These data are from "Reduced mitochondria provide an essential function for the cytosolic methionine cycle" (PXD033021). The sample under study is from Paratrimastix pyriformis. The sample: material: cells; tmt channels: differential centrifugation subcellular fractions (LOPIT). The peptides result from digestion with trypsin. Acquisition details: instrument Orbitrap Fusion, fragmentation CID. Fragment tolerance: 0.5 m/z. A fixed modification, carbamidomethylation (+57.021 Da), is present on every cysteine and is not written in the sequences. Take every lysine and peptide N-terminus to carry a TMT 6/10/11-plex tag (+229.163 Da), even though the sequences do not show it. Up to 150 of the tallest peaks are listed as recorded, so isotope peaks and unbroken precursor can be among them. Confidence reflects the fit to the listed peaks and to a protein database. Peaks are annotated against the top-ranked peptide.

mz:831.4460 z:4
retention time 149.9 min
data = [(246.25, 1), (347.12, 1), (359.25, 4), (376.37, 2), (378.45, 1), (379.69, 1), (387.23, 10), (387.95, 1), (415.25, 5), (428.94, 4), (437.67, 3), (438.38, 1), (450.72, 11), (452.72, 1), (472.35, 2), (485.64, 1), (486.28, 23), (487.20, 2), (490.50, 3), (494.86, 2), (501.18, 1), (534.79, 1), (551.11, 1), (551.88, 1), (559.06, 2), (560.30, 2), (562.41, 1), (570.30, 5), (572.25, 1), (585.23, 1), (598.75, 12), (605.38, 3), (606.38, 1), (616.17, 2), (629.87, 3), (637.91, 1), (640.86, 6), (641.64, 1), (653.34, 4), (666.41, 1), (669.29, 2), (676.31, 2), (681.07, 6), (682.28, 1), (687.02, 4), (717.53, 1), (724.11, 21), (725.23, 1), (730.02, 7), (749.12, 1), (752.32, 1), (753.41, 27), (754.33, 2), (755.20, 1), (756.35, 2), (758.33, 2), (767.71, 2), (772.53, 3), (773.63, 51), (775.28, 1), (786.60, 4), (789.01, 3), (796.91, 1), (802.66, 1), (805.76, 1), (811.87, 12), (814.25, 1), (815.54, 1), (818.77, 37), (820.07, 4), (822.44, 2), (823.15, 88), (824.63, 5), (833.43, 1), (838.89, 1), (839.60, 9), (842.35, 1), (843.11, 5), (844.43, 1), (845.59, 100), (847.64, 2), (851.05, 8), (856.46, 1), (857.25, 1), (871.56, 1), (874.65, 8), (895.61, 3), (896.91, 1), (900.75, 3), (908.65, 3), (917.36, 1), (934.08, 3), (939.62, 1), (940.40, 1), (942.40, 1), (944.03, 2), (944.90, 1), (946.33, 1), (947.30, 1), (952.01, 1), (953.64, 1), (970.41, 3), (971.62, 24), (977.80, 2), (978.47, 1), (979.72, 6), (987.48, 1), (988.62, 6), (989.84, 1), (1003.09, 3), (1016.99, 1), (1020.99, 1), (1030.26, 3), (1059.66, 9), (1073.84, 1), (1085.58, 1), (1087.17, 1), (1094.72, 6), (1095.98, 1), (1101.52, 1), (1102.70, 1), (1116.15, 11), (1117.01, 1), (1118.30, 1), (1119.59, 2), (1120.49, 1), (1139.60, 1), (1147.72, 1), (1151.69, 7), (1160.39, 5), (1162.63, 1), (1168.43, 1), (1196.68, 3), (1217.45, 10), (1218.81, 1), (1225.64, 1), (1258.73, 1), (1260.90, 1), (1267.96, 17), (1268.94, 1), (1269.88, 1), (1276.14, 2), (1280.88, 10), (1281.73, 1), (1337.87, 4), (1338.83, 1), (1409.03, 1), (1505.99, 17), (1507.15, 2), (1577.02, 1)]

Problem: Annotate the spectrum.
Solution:
y(1) +K	376.37
y(3) +DN	605.38
y(5) +PA	773.63
y(5)^2	387.23
y(6) +T	874.65
y(7) +N	988.62
y(7)^2	494.86
y(13)^2	820.07
b(9)^2	730.02
b(10)^2 +L	786.60
b(11)^2 +I	843.11
b(12)^2 +M	908.65
b(13)^2 +A	944.03
b(14)^2 +A	979.72
b(15)^2 +T	1030.26
b(16)^2 +E	1094.72
y(1)-17	359.25
y(5)-17	756.35
y(3) isotope	606.38

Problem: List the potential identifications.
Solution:
1. LFGKPDDNLLIMAATEM(ox)NTPADNK (95%)
2. LFGKPDDNLLIM(ox)AATEMNTPADNK (5%)